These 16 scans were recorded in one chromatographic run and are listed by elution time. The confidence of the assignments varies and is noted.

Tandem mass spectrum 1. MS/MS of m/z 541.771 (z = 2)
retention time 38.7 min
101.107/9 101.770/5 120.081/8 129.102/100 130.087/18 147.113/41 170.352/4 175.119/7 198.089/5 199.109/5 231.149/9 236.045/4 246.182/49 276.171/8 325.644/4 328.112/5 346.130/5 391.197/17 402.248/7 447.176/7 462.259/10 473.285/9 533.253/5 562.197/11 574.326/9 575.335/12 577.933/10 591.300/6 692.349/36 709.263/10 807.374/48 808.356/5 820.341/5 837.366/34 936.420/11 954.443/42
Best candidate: KFN[+0.9840]TETDVK
Reliability: firm, 99%
Fragment ions: {"147.113": "y1", "246.182": "y2", "462.259": "y4", "591.300": "y5", "692.349": "y6", "807.374": "y7", "954.443": "y8", "276.171": "b2", "391.197": "b3", "837.366": "b7", "129.102": "y1-18", "130.087": "y1-17", "820.341": "b7-17", "101.107": "a1", "533.253": "precursor-17^2", "447.176": "int(N[+0.9840]TET)", "120.081": "F immonium"}

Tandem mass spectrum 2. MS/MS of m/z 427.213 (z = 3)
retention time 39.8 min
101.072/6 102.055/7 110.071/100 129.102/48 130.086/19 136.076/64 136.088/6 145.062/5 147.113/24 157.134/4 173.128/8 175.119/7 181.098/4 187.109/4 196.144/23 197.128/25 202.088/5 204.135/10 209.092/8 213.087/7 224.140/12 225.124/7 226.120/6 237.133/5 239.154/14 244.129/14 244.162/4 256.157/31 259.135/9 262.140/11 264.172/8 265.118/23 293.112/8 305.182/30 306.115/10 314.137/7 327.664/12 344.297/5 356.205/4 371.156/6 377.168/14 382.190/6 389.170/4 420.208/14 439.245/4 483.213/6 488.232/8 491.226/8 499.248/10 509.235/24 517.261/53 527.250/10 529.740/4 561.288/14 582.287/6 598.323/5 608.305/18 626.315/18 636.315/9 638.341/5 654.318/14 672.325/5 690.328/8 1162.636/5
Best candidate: QLD[-18.0106]STVHPDTGK
Reliability: speculative, 35%
Next best: QLDST[-18.0106]VHPDTGK - speculative, 25%; QLDS[-18.0106]TVHPDTGK - speculative, 25%
The fragments leave the site open.
Fragment ions (best match): {"147.113": "y1", "204.135": "y2", "305.182": "y3", "420.208": "y4", "517.261": "y5", "259.135": "y5^2", "654.318": "y6", "327.664": "y6^2", "527.250": "b5", "626.315": "b6", "382.190": "b7^2", "488.232": "b9^2", "129.102": "y1-18", "130.086": "y1-17", "187.109": "y2-17", "499.248": "y5-18", "636.315": "y6-18", "224.140": "b2-18", "225.124": "b2-17", "509.235": "b5-18", "608.305": "b6-18", "101.072": "a1", "598.323": "a6", "213.087": "int(PD)", "237.133": "int(VH)", "314.137": "int(PDT)", "371.156": "int(PDTG)", "110.071": "H immonium"}

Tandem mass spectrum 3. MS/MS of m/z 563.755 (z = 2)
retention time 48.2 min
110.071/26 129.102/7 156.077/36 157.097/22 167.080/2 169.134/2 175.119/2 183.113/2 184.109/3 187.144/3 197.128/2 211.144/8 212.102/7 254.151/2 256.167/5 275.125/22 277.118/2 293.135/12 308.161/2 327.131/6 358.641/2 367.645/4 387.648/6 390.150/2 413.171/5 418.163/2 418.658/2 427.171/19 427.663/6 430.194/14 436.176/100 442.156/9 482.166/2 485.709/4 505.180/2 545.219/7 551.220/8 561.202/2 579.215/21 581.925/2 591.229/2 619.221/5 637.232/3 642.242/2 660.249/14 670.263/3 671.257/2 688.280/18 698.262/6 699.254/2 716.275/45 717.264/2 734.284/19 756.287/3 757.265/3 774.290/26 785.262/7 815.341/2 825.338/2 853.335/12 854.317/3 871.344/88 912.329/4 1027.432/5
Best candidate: VGVPNDDHHH
Reliability: firm, 99%
Fragment ions: {"156.077": "y1", "293.135": "y2", "430.194": "y3", "545.219": "y4", "660.249": "y5", "774.290": "y6", "387.648": "y6^2", "871.344": "y7", "436.176": "y7^2", "485.709": "y8^2", "1027.432": "y9", "157.097": "b2", "256.167": "b3", "275.125": "y2-18", "642.242": "y5-18", "756.287": "y6-18", "757.265": "y6-17", "853.335": "y7-18", "854.317": "y7-17", "427.171": "y7-18^2", "427.663": "y7-17^2", "129.102": "a2", "169.134": "int(VP-28)", "184.109": "int(PN-28)", "197.128": "int(VP)", "212.102": "int(PN)", "254.151": "int(GVP)", "327.131": "int(PND)", "390.150": "int(DHH)", "442.156": "int(PNDD)", "482.166": "int(NDDH)", "505.180": "int(DDHH)", "579.215": "int(PNDDH)", "716.275": "int(PNDDHH)", "110.071": "H immonium"}

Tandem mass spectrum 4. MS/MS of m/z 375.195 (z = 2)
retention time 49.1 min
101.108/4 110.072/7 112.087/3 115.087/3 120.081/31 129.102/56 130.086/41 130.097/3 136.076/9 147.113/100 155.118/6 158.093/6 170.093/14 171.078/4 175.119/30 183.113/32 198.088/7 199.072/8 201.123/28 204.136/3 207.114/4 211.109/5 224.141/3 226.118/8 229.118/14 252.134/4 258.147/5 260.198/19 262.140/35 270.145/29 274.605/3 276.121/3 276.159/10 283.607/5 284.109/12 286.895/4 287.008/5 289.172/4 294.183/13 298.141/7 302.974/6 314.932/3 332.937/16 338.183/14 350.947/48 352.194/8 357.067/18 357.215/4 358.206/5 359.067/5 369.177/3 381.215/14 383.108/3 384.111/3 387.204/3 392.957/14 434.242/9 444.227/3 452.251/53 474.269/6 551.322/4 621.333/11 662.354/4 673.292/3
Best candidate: D[-18.0106]TVASFK
Reliability: tentative, 50%
Next best: DT[-18.0106]VASFK - tentative, 40%
The fragments leave the site open.
Fragment ions (best match): {"147.113": "y1", "294.183": "y2", "381.215": "y3", "452.251": "y4", "551.322": "y5", "199.072": "b2", "298.141": "b3", "369.177": "b4", "129.102": "y1-18", "130.086": "y1-17", "434.242": "y4-18", "171.078": "a2", "270.145": "a3", "258.147": "int(VAS)", "101.108": "K immonium", "120.081": "F immonium"}

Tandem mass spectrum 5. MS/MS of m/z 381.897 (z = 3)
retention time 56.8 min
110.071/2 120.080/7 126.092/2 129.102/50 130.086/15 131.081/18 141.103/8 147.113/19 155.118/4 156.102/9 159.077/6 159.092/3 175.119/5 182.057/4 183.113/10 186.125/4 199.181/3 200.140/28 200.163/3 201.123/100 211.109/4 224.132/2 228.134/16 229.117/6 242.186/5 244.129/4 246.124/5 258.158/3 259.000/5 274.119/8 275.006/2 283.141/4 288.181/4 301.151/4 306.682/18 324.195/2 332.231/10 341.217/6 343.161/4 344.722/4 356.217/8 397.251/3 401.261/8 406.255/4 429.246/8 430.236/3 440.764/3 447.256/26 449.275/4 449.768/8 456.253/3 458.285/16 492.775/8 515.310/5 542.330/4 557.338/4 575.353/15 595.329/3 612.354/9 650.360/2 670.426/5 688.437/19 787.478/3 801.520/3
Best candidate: DINLLKN[+0.9840]GKK
Reliability: firm, 99%
Fragment ions: {"147.113": "y1", "332.231": "y3", "447.256": "y4", "224.132": "y4^2", "575.353": "y5", "288.181": "y5^2", "688.437": "y6", "344.722": "y6^2", "801.520": "y7", "401.261": "y7^2", "458.285": "y8^2", "229.117": "b2", "343.161": "b3", "129.102": "y1-18", "130.086": "y1-17", "429.246": "y4-18", "449.768": "y8-17^2", "211.109": "b2-18", "201.123": "a2", "186.125": "int(GK)", "200.140": "int(IN-28)", "228.134": "int(IN)", "242.186": "int(LK)", "244.129": "int(KN[+0.9840])", "301.151": "int(KN[+0.9840]G)", "341.217": "int(INL)"}

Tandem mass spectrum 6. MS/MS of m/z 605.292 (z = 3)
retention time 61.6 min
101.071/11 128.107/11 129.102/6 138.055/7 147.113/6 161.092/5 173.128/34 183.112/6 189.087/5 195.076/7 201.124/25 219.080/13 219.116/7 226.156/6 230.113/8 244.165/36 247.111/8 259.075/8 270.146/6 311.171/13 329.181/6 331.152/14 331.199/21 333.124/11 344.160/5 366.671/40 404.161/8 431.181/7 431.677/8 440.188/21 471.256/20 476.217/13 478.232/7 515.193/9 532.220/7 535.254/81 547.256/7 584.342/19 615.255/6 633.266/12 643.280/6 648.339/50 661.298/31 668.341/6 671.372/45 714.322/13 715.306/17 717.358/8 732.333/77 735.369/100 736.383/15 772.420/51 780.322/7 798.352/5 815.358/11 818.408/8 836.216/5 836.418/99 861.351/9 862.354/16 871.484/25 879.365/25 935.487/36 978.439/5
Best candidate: VTQMANAM[+31.9898]VTSLGM[+15.9949]SPK
Reliability: tentative, 50%
Next best: VTQM[+31.9898]ANAMVTSLGM[+15.9949]SPK - speculative, 35%
The fragments leave the site open.
Fragment ions (best match): {"147.113": "y1", "244.165": "y2", "331.199": "y3", "478.232": "y4", "535.254": "y5", "648.339": "y6", "735.369": "y7", "836.418": "y8", "935.487": "y9", "201.124": "b2", "329.181": "b3", "879.365": "b8", "978.439": "b9", "129.102": "y1-18", "226.156": "y2-18", "471.256": "y5-64", "584.342": "y6-64", "671.372": "y7-64", "717.358": "y7-18", "772.420": "y8-64", "818.408": "y8-18", "871.484": "y9-64", "183.112": "b2-18", "311.171": "b3-18", "861.351": "b8-18", "173.128": "a2", "161.092": "int(TS-28)", "189.087": "int(TS)", "230.113": "int(TQ)", "101.071": "Q immonium"}

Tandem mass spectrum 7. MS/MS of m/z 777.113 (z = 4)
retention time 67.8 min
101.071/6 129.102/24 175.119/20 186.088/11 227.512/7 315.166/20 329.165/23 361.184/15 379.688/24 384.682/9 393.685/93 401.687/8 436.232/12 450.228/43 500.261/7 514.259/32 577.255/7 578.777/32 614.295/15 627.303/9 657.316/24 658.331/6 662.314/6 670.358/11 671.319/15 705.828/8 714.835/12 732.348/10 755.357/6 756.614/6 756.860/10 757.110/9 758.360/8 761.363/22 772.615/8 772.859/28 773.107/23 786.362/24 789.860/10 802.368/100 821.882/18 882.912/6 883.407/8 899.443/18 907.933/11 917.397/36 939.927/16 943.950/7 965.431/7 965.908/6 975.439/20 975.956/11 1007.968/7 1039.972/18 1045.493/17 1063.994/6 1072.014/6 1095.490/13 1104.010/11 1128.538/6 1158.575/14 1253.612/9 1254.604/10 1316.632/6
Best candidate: [+27.9949]-HRTPHEIQEANSVDM[+15.9949]SALKDPQTDADR
Reliability: fair, 65%
Next best: HRT[+27.9949]PHEIQEANSVDM[+15.9949]SALKDPQTDADR - speculative, 10%
The fragments leave the site open.
Fragment ions (best match): {"175.119": "y1", "361.184": "y3", "577.255": "y5", "802.368": "y7", "401.687": "y7^2", "917.397": "y8", "1045.493": "y9", "1158.575": "y10", "1316.632": "y12", "732.348": "y13^2", "789.860": "y14^2", "882.912": "y16^2", "939.927": "y17^2", "975.439": "y18^2", "1039.972": "y19^2", "1104.010": "y20^2", "657.316": "b5", "329.165": "b5^2", "786.362": "b6", "393.685": "b6^2", "899.443": "b7", "450.228": "b7^2", "514.259": "b8^2", "578.777": "b9^2", "614.295": "b10^2", "671.319": "b11^2", "714.835": "b12^2", "821.882": "b14^2", "907.933": "y17-64^2", "1007.968": "y19-64^2", "1095.490": "y20-17^2", "384.682": "b6-18^2", "662.314": "b11-18^2", "705.828": "b12-18^2", "755.357": "b13-18^2", "965.431": "b17-18^2", "965.908": "b17-17^2", "772.615": "precursor-18^4", "772.859": "precursor-17^4", "186.088": "int(AN)", "101.071": "Q immonium", "773.107": "precursor-17^4 iso1", "883.407": "y16^2 iso1"}

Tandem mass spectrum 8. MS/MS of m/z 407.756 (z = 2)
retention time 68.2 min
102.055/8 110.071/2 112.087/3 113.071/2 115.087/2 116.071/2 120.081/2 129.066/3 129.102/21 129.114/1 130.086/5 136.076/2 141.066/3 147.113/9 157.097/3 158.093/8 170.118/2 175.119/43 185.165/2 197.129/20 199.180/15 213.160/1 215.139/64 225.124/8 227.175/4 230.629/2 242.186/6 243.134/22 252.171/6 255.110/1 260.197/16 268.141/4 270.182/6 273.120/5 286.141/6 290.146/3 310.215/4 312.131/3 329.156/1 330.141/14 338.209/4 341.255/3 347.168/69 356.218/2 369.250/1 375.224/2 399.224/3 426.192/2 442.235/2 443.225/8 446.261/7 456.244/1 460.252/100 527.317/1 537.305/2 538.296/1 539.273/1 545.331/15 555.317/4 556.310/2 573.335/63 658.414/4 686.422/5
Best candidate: K[+27.9949]IVADLK
Reliability: tentative, 60%
Next best: [+27.9949]-KIVADLK - speculative, 30%
The fragments leave the site open.
Fragment ions (best match): {"147.113": "y1", "260.197": "y2", "375.224": "y3", "446.261": "y4", "545.331": "y5", "658.414": "y6", "270.182": "b2", "369.250": "b3", "555.317": "b5", "130.086": "y1-17", "527.317": "y5-18", "252.171": "b2-18", "537.305": "b5-18", "129.102": "a1", "242.186": "a2", "341.255": "a3"}

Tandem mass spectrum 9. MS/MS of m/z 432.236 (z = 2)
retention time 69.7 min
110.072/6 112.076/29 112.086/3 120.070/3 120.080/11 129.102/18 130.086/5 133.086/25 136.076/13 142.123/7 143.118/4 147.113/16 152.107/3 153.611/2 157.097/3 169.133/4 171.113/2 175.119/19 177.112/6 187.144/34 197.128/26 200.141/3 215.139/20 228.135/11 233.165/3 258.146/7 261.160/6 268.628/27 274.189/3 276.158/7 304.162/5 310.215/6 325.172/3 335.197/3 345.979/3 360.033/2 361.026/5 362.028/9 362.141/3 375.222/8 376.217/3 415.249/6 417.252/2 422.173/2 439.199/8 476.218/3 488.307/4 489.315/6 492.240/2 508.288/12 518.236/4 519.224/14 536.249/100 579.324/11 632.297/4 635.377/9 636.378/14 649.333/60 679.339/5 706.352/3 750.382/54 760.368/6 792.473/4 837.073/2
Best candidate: ITLPTM[+31.9898]R
Reliability: good, 90%
Fragment ions: {"175.119": "y1", "439.199": "y3", "536.249": "y4", "268.628": "y4^2", "649.333": "y5", "325.172": "y5^2", "750.382": "y6", "215.139": "b2", "422.173": "y3-17", "518.236": "y4-18", "519.224": "y4-17", "197.128": "b2-18", "310.215": "b3-18", "187.144": "a2", "362.141": "int(PTM[+31.9898])", "112.086": "R-17 immonium"}

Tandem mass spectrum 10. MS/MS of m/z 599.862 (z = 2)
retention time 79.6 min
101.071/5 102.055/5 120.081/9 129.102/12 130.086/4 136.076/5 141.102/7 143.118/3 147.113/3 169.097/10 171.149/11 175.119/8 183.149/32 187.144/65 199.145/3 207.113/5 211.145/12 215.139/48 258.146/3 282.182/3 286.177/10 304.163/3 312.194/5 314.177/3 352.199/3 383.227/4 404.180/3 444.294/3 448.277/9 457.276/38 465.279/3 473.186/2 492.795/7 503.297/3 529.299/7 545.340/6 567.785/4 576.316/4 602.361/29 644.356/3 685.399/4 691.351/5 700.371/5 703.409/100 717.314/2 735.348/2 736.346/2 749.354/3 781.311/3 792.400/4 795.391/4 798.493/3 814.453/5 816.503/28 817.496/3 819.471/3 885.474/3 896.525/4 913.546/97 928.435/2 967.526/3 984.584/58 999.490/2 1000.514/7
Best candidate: TIAPITGTIK[+27.9949]R
Reliability: good, 90%
Fragment ions: {"175.119": "y1", "444.294": "y3", "545.340": "y4", "602.361": "y5", "703.409": "y6", "913.546": "y8", "457.276": "y8^2", "984.584": "y9", "492.795": "y9^2", "215.139": "b2", "286.177": "b3", "383.227": "b4", "685.399": "y6-18", "896.525": "y8-17", "187.144": "a2", "141.102": "int(AP-28)", "169.097": "int(AP)", "183.149": "int(PI-28)", "211.145": "int(PI)", "282.182": "int(IAP)", "312.194": "int(PIT)"}

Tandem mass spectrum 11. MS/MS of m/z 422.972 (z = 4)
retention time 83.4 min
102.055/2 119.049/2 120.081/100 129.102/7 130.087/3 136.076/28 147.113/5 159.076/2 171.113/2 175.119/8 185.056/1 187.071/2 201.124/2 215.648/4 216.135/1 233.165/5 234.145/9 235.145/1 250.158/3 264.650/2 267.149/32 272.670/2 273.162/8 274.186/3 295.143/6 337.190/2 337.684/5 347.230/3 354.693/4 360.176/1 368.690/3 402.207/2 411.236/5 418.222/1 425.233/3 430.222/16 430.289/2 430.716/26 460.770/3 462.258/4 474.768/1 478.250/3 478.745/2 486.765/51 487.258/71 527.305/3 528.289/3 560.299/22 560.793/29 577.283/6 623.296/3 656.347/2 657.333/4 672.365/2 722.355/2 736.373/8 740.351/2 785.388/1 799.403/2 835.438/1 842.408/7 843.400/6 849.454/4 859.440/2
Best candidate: DNGKHALIVYDDLSK picked at isotope +1
Reliability: firm, 99%
Fragment ions: {"147.113": "y1", "234.145": "y2", "347.230": "y3", "462.258": "y4", "577.283": "y5", "740.351": "y6", "623.296": "b6", "736.373": "b7", "368.690": "b7^2", "849.454": "b8", "425.233": "b8^2", "474.768": "b9^2", "129.102": "y1-18", "130.087": "y1-17", "216.135": "y2-18", "560.299": "y10-17^2", "360.176": "b7-17^2", "418.222": "precursor-18^4", "136.076": "Y immonium"}

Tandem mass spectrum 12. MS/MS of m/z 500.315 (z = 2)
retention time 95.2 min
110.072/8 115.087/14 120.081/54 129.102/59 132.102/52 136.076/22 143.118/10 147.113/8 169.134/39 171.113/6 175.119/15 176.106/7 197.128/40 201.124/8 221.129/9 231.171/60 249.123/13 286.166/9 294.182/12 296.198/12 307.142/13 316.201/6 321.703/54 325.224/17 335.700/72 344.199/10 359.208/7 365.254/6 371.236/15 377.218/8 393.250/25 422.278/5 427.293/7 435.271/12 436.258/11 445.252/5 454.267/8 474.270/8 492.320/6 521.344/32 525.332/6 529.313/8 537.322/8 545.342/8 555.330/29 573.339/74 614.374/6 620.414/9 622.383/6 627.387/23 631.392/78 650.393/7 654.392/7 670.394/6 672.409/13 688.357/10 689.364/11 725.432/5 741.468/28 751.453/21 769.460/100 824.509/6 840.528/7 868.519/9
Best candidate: FTKPVPVVL
Reliability: firm, 99%
Fragment ions: {"132.102": "y1", "231.171": "y2", "427.293": "y4", "249.123": "b2", "377.218": "b3", "474.270": "b4", "573.339": "b5", "670.394": "b6", "335.700": "b6^2", "769.460": "b7", "359.208": "b3-18", "555.330": "b5-18", "751.453": "b7-18", "221.129": "a2", "545.342": "a5", "741.468": "a7", "169.134": "int(PV-28)", "197.128": "int(PV)", "294.182": "int(PVP)", "296.198": "int(VPV)", "325.224": "int(KPV)", "393.250": "int(PVPV)", "422.278": "int(KPVP)", "492.320": "int(PVPVV)", "120.081": "F immonium"}

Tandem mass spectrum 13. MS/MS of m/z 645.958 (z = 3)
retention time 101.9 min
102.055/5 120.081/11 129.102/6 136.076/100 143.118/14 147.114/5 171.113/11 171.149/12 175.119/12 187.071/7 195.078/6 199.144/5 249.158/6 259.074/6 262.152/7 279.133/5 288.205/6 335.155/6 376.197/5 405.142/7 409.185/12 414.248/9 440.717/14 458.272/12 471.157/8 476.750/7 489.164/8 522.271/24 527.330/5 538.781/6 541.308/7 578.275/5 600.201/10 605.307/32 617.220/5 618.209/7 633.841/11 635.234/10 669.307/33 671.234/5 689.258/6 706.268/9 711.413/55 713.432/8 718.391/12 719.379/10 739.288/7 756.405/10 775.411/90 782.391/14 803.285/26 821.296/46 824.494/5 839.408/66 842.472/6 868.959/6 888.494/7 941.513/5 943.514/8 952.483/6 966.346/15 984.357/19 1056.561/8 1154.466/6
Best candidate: QM[+15.9949]ETEADYIGLM[+31.9898]IMSR
Reliability: tentative, 50%
Next best: QM[+15.9949]ETEADYIGLMIM[+31.9898]SR - tentative, 40%
The fragments leave the site open.
Fragment ions (best match): {"175.119": "y1", "262.152": "y2", "669.307": "y5", "335.155": "y5^2", "782.391": "y6", "839.408": "y7", "952.483": "y8", "476.750": "y8^2", "405.142": "b3", "635.234": "b5", "706.268": "b6", "821.296": "b7", "984.357": "b8", "1154.466": "b10", "259.074": "b2-17", "489.164": "b4-17", "617.220": "b5-18", "618.209": "b5-17", "803.285": "b7-18", "966.346": "b8-18", "143.118": "int(IG-28)", "171.113": "int(IG)", "187.071": "int(AD)", "102.055": "E immonium", "136.076": "Y immonium"}

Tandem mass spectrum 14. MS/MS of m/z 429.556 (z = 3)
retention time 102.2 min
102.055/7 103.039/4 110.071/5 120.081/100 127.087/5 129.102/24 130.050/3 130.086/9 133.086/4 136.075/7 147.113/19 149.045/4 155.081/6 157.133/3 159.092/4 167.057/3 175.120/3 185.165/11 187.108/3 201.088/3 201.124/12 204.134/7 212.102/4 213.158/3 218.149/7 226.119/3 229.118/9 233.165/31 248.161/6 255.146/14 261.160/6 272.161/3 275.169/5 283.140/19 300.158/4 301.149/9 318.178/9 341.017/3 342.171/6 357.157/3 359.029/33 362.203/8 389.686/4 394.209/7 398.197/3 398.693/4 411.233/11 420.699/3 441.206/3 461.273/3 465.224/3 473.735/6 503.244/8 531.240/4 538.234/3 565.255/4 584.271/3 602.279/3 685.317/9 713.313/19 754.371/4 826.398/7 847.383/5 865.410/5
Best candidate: FLVEAELVNTK with an aluminium ion in place of three protons (+23.958 Da) (unlocalised)
Reliability: good, 90%
Fragment ions: {"147.113": "y1", "248.161": "y2", "362.203": "y3", "461.273": "y4", "261.160": "b2", "584.271": "b5", "713.313": "b6", "826.398": "b7", "129.102": "y1-18", "130.086": "y1-17", "233.165": "a2", "685.317": "a6", "102.055": "E immonium", "120.081": "F immonium"}

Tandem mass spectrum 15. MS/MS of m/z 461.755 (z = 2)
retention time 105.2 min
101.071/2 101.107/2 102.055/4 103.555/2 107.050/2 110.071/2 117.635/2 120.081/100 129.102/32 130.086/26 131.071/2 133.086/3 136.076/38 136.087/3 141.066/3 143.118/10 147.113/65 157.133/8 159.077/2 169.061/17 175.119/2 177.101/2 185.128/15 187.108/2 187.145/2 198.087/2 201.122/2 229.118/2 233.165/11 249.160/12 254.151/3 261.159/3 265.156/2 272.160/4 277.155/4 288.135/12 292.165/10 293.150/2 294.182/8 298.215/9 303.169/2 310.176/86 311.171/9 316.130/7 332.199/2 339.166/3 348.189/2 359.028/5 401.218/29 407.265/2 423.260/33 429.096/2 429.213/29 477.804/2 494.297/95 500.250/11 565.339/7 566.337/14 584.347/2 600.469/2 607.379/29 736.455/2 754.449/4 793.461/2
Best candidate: [-18.0106]-EGFLALYK
Reliability: fair, 75%
Fragment ions: {"147.113": "y1", "310.176": "y2", "423.260": "y3", "494.297": "y4", "607.379": "y5", "754.449": "y6", "169.061": "b2", "316.130": "b3", "429.213": "b4", "500.250": "b5", "129.102": "y1-18", "130.086": "y1-17", "292.165": "y2-18", "293.150": "y2-17", "141.066": "a2", "288.135": "a3", "401.218": "a4", "157.133": "int(LA-28)", "185.128": "int(LA)", "233.165": "int(FL-28)", "249.160": "int(LY-28)", "261.159": "int(FL)", "277.155": "int(LY)", "298.215": "int(LAL)", "332.199": "int(FLA)", "348.189": "int(ALY)", "101.107": "K immonium", "102.055": "E immonium", "120.081": "F immonium", "136.076": "Y immonium"}

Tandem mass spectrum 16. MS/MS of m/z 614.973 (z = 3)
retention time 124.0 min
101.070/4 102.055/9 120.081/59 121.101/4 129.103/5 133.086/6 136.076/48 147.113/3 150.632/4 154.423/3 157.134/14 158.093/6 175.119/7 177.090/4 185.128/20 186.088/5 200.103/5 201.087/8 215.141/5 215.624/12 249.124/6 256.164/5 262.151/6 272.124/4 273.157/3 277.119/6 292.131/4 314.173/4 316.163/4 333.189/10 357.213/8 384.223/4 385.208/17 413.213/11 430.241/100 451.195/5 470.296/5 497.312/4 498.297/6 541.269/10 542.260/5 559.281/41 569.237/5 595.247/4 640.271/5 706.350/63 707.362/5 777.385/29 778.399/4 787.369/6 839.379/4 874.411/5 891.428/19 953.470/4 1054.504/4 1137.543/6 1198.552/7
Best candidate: LAAQ[+0.9840]IFGSYNAFEPASR
Reliability: good, 95%
Fragment ions: {"175.119": "y1", "262.151": "y2", "333.189": "y3", "430.241": "y4", "215.624": "y4^2", "559.281": "y5", "706.350": "y6", "777.385": "y7", "891.428": "y8", "1054.504": "y9", "1198.552": "y11", "185.128": "b2", "256.164": "b3", "385.208": "b4", "498.297": "b5", "1137.543": "b11", "158.093": "y1-17", "316.163": "y3-17", "413.213": "y4-17", "541.269": "y5-18", "542.260": "y5-17", "874.411": "y8-17", "157.134": "a2", "357.213": "a4", "470.296": "a5", "186.088": "int(NA)", "201.087": "int(AQ[+0.9840])", "249.124": "int(FE-28)", "272.124": "int(AAQ[+0.9840])", "277.119": "int(FE)", "292.131": "int(FGS)", "314.173": "int(AQ[+0.9840]I)", "102.055": "E immonium", "120.081": "F immonium", "136.076": "Y immonium"}

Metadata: The sample was obtained from Saccharomyces cerevisiae. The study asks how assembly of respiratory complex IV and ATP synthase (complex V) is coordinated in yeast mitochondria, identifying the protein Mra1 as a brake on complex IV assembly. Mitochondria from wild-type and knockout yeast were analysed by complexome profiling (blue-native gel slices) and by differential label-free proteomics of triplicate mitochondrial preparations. Conditions of this sample: material: mitochondria. The digesting enzyme was trypsin. MS instrument: Orbitrap Exploris 480.